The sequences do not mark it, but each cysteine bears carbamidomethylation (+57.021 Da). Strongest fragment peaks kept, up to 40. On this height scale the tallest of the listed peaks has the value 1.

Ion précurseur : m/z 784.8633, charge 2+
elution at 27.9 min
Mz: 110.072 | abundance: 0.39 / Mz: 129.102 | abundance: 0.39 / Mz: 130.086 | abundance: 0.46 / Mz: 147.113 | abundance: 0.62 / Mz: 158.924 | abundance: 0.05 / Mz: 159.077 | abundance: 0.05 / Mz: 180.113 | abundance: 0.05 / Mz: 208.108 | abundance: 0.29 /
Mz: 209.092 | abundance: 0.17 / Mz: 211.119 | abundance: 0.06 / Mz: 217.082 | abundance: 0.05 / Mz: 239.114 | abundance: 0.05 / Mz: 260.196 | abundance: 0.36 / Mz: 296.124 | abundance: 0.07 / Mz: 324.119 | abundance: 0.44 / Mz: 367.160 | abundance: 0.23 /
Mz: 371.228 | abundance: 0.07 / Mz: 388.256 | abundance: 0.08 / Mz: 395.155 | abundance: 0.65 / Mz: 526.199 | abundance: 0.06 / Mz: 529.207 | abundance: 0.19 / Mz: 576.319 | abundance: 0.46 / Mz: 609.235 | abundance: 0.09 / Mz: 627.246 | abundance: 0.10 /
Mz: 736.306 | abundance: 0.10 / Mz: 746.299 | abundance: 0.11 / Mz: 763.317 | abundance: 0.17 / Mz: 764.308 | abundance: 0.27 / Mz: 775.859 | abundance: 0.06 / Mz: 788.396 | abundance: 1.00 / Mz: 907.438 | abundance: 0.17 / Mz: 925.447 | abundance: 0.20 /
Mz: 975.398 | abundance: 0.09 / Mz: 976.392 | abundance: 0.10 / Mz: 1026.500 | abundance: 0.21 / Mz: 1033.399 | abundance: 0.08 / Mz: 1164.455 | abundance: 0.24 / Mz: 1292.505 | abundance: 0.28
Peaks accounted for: 147.11 = y1 +K | 260.20 = y2 +I | 388.26 = y3 +Q | 576.32 = y5 +GM | 788.40 = y7 +PD | 925.45 = y8 +H | 1026.50 = y9 +T | 129.10 = y1-H2O | 130.09 = y1-NH3 | 371.23 = y3-NH3 | 907.44 = y8-H2O | 208.11 = b2-H2O | 209.09 = b2-NH3 | 324.12 = b3-NH3 | 395.16 = b4-NH3 | 526.20 = b5-NH3 | 627.25 = b6-NH3 | 763.32 = b7-H2O | 764.31 = b7-NH3 | 975.40 = b9-H2O | 976.39 = b9-NH3 | 1033.40 = b10-NH3 | 1164.46 = b11-NH3 | 1292.51 = b12-NH3 | 775.86 = precursor-H2O 2+ | 211.12 = int(TH-CO) | 239.11 = int(TH) | 529.21 = int(PDGMQ) | 110.07 = Imm-H
Interpretation: QPDAMTHPDGMQIK
Reliability: 0.99
Alternative assignments: none
Calculated mass: 1567.7123 Da | Share of listed intensity explained: 91% | Backbone bonds with an ion: 7 of 13 | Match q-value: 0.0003 | Organism: Escherichia coli | Measured neutral mass: 1567.712 Da | Stretches of unproven order: Q1-M5, P8-D9, G10-M11

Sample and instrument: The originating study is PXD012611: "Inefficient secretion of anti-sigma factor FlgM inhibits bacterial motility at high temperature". Sample organism: Escherichia coli. Conditions of this sample: run type: fraction series; material: cells; pool: peptides of all growth temperatures (37°C and 42°C); extract: high pH reversed-phase peptide fraction. Protease for the digest: trypsin. The mass spectrometer was Q Exactive.